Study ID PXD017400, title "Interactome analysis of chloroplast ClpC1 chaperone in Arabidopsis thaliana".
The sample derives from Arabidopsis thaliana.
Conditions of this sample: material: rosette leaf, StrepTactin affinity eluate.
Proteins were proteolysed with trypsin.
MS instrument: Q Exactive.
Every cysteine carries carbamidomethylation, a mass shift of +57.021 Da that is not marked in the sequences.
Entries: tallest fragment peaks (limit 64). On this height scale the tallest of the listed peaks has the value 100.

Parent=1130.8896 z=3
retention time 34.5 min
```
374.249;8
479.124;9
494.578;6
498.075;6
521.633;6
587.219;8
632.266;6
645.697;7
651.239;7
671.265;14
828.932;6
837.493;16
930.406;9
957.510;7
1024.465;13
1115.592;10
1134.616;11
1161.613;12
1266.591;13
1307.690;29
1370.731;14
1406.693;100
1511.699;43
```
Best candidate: LFLFTSKPEATQSMGQILESSAKSDDWFLN
ID confidence: 60%
Neutral mass: 3389.647 Da
Interpreted peaks:
1024.465 y(8)
1511.699 y(13)
374.249 b(3)
837.493 b(7)
1134.616 b(10)
1406.693 b(26) 2+